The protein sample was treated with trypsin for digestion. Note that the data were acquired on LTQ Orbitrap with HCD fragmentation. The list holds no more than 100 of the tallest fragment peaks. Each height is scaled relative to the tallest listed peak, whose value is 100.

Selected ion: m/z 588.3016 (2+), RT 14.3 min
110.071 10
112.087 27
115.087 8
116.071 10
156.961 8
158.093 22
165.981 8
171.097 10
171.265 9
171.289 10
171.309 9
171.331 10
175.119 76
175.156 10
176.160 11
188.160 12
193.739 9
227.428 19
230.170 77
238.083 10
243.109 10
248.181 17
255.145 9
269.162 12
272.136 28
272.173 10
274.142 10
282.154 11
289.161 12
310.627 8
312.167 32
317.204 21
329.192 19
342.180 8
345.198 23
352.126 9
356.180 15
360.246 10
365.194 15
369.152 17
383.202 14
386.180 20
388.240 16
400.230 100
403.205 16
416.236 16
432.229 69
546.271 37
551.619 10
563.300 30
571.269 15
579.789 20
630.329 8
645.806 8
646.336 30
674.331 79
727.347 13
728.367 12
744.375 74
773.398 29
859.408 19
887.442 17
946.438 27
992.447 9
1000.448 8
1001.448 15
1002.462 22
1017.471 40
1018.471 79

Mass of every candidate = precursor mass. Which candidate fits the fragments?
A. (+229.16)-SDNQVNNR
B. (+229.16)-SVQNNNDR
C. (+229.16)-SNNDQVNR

The answer is A.

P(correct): 99%
Peak assignments:
* 175.119 = y1
* 289.161 = y2
* 403.205 = y3
* 630.329 = y5
* 744.375 = y6
* 859.408 = y7
* 317.204 = b1
* 432.229 = b2
* 546.271 = b3
* 674.331 = b4
* 773.398 = b5
* 887.442 = b6
* 158.093 = y1-NH3
* 272.136 = y2-NH3
* 386.180 = y3-NH3
* 727.347 = y6-NH3
* 646.336 = a4
* 579.789 = p-NH3(2+)
* 342.180 = int(NQV)
* 112.087 = imm. R-NH3
* 230.170 = whole tag